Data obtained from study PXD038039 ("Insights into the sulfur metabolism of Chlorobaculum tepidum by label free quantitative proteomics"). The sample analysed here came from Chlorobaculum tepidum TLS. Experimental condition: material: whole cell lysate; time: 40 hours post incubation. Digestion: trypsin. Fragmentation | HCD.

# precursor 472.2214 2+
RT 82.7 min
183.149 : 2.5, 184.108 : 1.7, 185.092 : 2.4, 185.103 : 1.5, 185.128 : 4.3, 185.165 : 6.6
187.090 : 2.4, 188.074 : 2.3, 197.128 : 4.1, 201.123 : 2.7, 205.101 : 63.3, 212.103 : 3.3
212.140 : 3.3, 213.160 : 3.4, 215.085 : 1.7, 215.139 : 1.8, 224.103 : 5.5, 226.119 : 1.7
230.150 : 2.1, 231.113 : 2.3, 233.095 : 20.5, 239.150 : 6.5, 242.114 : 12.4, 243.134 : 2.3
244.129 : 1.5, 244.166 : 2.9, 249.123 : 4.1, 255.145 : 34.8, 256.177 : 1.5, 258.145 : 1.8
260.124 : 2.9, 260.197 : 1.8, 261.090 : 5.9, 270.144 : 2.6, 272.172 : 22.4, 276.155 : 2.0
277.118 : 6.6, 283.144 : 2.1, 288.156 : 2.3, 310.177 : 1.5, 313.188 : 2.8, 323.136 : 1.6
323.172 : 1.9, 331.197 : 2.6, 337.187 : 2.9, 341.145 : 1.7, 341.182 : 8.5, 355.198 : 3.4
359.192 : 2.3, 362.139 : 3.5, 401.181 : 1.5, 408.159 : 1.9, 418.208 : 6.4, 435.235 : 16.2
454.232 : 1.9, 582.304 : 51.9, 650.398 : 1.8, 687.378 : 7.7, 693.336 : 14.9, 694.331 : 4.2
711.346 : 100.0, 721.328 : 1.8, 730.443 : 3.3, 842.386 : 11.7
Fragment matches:
205.10 → a2
215.09 → b2-H2O
233.10 → b2
249.12 → internal-EF-CO
255.15 → y2-NH3
261.09 → internal-ME
272.17 → y2
277.12 → internal-EF
283.14 → y4-NH3²⁺
362.14 → b3
408.16 → internal-MEF
418.21 → y3-NH3
435.24 → y3
582.30 → y4
693.34 → y5-H2O
711.35 → y5
842.39 → y6
Rank 1: TMEFYPR, probability 0.99
Formula: C43H62N10O12S
Calculated mass: 942.4269 Da
Explained intensity: 72%
Cleavages seen: 5 of 6
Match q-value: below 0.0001
Source protein: Magnesium chelatase, subunit I, putative (CT0063, Q8KGA5)
Location: 101-107
Species: Chlorobaculum tepidum